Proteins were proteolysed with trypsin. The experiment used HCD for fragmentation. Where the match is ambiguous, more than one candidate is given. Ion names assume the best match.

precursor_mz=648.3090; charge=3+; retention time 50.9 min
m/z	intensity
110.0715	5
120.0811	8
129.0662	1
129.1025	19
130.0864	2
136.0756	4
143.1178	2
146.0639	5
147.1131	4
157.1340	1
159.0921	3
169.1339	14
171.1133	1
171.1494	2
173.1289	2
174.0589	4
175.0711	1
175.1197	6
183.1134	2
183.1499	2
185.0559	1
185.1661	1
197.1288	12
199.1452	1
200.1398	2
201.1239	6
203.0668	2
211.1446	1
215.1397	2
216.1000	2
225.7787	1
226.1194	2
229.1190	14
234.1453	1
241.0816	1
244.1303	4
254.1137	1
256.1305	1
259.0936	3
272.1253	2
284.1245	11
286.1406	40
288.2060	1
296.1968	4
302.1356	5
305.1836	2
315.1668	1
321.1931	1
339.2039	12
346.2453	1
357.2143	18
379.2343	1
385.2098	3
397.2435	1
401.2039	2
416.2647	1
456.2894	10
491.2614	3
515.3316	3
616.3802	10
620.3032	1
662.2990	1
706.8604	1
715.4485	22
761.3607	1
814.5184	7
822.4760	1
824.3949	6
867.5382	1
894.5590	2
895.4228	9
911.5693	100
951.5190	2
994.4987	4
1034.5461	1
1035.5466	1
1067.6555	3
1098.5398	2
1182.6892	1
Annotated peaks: {"y1": 147.1131, "y3": 346.2453, "y7": 822.4760, "y8": 951.5190, "y12^2+": 706.8604, "b1": 174.0589, "y1-18": 129.1025, "y1-17": 130.0864, "a1": 146.0639, "imm(Y)": 136.0756}
Putative peptide: (ac)-MEEVTNVM(ox)EYEAIAKK
ID confidence: strong
Molecular formula: C83H135N19O30S2; Monoisotopic mass: 1941.9064 Da; Precursor mass error: -0.6 ppm; Cleavages seen: 6 of 15; Observed mass: 1941.905 Da; Order not shown by the fragments: E2-V4, T5-M8, Y10-I13, A14-K15
Apparently also in the isolation window: LDGVPVVTVQLR/2 at m/z 648.39, with y1 175.1197, b2 229.1190, b3 286.1406, y2 288.2060, b4 385.2098, y3 416.2647, y4 515.3316, y5 616.3802, y6 715.4485, y7 814.5184, y8 911.5693, y10 1067.6555, y11 1182.6892